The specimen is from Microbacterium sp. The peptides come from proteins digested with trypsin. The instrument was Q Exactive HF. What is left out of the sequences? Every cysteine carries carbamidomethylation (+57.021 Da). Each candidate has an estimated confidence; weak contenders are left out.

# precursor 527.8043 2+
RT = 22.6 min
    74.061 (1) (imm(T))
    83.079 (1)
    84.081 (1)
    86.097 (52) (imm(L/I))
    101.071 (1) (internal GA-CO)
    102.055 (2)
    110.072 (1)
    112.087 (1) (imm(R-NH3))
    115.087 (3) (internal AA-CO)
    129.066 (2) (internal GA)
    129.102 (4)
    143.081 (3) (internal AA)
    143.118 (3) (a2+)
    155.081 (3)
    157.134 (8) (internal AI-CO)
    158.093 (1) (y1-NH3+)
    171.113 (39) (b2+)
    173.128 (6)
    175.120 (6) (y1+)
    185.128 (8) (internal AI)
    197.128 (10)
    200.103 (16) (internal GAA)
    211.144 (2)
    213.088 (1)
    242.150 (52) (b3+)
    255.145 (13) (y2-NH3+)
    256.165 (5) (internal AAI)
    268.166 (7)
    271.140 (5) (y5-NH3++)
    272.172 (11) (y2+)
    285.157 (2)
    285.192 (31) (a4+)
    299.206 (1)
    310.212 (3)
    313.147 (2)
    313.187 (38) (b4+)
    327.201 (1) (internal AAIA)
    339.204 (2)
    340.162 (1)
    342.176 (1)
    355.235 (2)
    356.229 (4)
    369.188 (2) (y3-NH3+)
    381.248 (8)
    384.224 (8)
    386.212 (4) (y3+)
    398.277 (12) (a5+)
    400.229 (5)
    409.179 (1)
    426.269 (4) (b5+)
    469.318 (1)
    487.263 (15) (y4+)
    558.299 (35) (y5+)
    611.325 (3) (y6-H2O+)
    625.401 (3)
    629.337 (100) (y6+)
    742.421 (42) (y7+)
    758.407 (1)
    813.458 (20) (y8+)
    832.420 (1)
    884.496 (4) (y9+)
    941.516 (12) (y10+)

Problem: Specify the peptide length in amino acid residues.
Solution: 11 residues long.

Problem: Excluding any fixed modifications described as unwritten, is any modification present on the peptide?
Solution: No.

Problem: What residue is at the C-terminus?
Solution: Arginine (R).

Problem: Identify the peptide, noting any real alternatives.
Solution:
1. LGAAIAATNPR [firm, 99%]